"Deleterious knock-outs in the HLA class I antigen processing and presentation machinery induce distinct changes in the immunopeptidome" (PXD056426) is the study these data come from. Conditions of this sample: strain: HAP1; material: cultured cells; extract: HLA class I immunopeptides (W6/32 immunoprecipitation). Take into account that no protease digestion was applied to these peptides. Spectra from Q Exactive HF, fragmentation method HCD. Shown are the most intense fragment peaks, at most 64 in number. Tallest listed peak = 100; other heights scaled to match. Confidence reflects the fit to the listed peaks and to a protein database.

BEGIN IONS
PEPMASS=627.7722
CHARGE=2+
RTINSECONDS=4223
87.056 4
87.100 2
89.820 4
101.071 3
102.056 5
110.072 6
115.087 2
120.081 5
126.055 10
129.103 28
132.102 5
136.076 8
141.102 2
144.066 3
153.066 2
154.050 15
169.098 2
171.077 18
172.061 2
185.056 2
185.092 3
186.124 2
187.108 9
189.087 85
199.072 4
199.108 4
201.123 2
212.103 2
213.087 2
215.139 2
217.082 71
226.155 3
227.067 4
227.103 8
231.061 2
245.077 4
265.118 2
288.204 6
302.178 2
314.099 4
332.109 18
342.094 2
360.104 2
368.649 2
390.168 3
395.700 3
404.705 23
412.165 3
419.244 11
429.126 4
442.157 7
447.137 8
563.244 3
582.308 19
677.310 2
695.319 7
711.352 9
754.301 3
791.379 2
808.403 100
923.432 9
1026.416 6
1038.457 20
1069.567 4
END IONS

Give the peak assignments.
| m/z | ion |
|---|---|
| 132.102 | y1 +L |
| 288.204 | y2 +R |
| 419.244 | y3 +M |
| 582.308 | y4 +Y |
| 711.352 | y5 +E |
| 808.403 | y6 +P |
| 404.705 | y6^2+ |
| 923.432 | y7 +D |
| 1038.457 | y8 +D |
| 217.082 | b2 +SE |
| 332.109 | b3 +D |
| 447.137 | b4 +D |
| 791.379 | y6-NH3 |
| 395.700 | y6-H2O^2+ |
| 199.072 | b2-H2O |
| 314.099 | b3-H2O |
| 429.126 | b4-H2O |
| 189.087 | a2 |
| 185.092 | internal-DP-CO |
| 199.108 | internal-PE-CO |
| 213.087 | internal-DP |
| 227.067 | internal-ED-H2O |
| 227.103 | internal-PE |
| 231.061 | internal-DD |
| 245.077 | internal-ED |
| 342.094 | internal-EDD-H2O |
| 360.104 | internal-EDD |
| 390.168 | internal-PEY |
| 677.310 | internal-PEYMR |
| 102.056 | Imm-E |
| 136.076 | Imm-Y |

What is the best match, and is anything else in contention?
SEDDPEYMRL (confident)

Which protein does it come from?
Beta-adducin (ADD2, P35612), residues 25 to 34.

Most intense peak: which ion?
At m/z 808.403 the ion is y6, which denotes the last 6 residues (PEYMRL), charge 1+.

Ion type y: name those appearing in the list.
y1, y2, y3, y4, y5, y6, y7 and y8.

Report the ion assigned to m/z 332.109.
That's b3 at m/z 332.109, in other words the first 3 residues (SED), charge 1+.